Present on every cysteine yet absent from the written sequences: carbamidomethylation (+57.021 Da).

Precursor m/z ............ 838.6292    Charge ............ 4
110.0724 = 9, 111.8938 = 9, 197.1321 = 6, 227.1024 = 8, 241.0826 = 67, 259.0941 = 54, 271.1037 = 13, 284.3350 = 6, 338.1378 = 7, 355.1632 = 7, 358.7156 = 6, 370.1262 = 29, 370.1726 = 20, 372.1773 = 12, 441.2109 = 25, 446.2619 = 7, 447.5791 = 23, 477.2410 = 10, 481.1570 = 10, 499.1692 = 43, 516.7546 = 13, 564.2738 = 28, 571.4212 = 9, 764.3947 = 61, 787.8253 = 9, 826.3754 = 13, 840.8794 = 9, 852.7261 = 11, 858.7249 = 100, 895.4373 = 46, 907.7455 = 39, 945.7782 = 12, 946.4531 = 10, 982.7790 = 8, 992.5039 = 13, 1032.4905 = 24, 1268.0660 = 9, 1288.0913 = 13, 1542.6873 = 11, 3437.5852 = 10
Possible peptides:
- EEEELFPESERPEMLSEQEHMSISGSSAR isolated at M+1: 0.90
Chemical formula: C138H216N38O55S2
Monoisotopic mass: 3349.4715 Da
Cleavages seen: 9 of 28
From protein: Poly(U)-binding-splicing factor PUF60 (PUF60, Q9UHX1)
Position in protein: 420-448
Protein's organism: Homo sapiens
Order not shown by the fragments: E3-L5, E8-E19, S22-I23, G25-R29
Fragment annotation: y5 (477.2410), y6 +S (564.2738), y8 +SI (764.3947), y9 +M (895.4373), y10 +H (1032.4905), y10^2 (516.7546), y22^3 (826.3754), y23^3 +P (858.7249), y24^3 +F (907.7455), b2 +EE (259.0941), b2-H2O (241.0826), b3-H2O (370.1262), b4-H2O (499.1692), PE internal (227.1024), EEL internal (372.1773), imm. H (110.0724)

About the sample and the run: The sample comes from Homo sapiens. Enzyme used for proteolysis: trypsin. Peptides were fragmented with HCD.